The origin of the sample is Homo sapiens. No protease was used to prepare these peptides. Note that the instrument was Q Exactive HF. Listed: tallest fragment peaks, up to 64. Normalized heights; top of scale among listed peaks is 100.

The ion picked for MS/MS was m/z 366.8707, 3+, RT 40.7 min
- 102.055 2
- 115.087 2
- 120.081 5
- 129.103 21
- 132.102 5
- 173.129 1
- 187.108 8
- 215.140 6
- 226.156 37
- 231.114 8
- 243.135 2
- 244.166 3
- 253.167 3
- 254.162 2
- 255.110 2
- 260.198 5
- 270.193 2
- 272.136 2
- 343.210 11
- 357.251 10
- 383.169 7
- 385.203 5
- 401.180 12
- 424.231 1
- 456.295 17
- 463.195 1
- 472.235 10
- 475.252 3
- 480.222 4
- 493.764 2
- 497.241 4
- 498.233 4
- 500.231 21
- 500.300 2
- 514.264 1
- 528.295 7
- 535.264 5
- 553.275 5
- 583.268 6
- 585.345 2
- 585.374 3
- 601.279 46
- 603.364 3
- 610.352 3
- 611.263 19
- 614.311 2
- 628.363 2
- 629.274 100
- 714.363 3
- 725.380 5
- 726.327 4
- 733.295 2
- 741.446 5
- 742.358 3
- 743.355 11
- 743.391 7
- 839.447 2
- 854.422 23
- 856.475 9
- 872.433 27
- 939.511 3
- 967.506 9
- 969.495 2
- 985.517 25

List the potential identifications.
IEDRPMPKL
How sure: 99%

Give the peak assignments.
ion	m/z
E immonium	102.06
y1	132.10
a2	215.14
b2	243.14
y2	260.20
y3	357.25
b8-H2O++	475.25
b4-NH3	497.24
b4	514.26
y5	585.35
a6	714.36
y6	741.45
b6	742.36
y7-NH3	839.45
y7	856.48
a8	939.51
b8	967.51
y8	985.52

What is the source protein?
Mitotic checkpoint serine/threonine-protein kinase BUB1 beta (BUB1B, O60566), residues 745 to 753.

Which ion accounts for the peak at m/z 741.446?
The signal at m/z 741.446 corresponds to y6, namely the last 6 residues (RPMPKL), charge 1+.

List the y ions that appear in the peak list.
y1, y2, y3, y5, y6, y7 and y8.